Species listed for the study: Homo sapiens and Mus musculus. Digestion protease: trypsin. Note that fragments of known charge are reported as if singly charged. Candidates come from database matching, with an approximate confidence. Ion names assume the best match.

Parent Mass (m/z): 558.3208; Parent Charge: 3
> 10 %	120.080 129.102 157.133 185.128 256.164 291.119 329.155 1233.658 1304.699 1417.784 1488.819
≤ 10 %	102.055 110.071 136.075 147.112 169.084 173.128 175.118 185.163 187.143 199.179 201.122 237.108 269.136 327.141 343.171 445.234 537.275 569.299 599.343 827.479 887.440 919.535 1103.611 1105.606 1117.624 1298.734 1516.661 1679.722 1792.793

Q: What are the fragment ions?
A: imm. Y at 136.075, a_2 at 157.133, y_1 at 175.118, b_2 at 185.128, b_3 at 256.164, int(ADR) at 343.171, y_4 at 537.275, y_7 at 919.535, y_9 at 1105.606, y_10 at 1233.658, y_11 at 1304.699, y_12 at 1417.784, y_13 at 1488.819

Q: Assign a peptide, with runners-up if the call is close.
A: ALALAQADRLIAQYR
Estimated confidence: 99%

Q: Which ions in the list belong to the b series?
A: b2 and b3.

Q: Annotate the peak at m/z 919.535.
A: m/z 919.535 is assigned as y_7, that is, the last 7 residues (RLIAQYR), charge 1+.

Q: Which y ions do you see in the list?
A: y1, y4, y7, y9, y10, y11, y12 and y13.